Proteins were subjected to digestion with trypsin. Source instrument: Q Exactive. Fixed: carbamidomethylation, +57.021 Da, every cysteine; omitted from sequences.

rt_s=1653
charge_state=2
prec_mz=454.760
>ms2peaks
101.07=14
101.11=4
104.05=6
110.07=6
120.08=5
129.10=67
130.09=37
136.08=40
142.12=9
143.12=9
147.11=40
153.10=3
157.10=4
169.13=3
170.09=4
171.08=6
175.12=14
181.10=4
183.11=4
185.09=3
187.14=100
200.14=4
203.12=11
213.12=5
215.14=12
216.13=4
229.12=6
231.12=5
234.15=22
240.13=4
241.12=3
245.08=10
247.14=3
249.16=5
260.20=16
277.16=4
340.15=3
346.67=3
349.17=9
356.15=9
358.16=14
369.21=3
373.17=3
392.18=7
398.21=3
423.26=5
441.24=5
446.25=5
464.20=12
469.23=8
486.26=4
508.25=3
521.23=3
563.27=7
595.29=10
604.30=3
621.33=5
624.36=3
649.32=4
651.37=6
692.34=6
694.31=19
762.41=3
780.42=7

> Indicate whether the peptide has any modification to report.
No modification to report.

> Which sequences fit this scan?
KEDLYLK
Probability correct: 0.99

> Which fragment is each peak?
129.10 = y1-H2O; 147.11 = y1; 136.08 = Y immonium; 130.09 = y1-NH3; 260.20 = y2; 358.16 = EDL internal; 356.15 = b3-NH3; 469.23 = b4-NH3; 780.42 = y6; 392.18 = DLY internal; 651.37 = y5; 423.26 = y3; 446.25 = precursor-NH3^2; 621.33 = a5; 486.26 = b4; 101.11 = a1; 240.13 = b2-H2O; 649.32 = b5; 340.15 = EDL-H2O internal; 373.17 = b3; 521.23 = EDLY internal; 762.41 = b6; 241.12 = b2-NH3

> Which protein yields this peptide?
Elongation factor 2 (EEF2, A0A3Q2IB08), residues 439 to 445.

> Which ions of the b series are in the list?
b3, b4, b5 and b6.

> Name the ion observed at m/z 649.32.
Assignment for m/z 649.32: b5, i.e. the first 5 residues (KEDLY), charge 1+.